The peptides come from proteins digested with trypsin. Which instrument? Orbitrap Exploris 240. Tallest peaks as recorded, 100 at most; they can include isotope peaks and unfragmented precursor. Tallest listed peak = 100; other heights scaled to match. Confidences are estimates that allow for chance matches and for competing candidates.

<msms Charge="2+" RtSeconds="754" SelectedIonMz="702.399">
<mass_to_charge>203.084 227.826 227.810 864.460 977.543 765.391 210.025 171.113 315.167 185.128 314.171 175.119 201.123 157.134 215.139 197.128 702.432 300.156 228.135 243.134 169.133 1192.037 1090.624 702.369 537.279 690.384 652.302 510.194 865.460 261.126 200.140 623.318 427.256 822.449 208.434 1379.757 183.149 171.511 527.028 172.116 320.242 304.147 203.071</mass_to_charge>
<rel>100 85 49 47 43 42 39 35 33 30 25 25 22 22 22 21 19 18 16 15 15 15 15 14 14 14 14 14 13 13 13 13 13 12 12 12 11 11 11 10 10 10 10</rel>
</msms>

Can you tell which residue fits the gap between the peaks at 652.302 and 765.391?
Here the gap is 113.089, a match for leucine or isoleucine (L/I) with its residue mass of 113.084.

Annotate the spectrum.
175.119 y1, 537.279 y4, 652.302 y5, 765.391 y6, 864.460 y7, 977.543 y8, 1090.624 y9, 185.128 b2, 314.171 b3, 427.256 b4, 157.134 a2, 865.460 y7 iso1

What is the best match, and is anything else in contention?
LAEIIVLDQFSR
Est. probability: 99%

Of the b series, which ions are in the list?
b2, b3 and b4.

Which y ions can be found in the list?
y1, y4, y5, y6, y7, y8 and y9.

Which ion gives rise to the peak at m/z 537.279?
Ion: y4. m/z: 537.279. Corresponds to the last 4 residues (QFSR), charge 1+.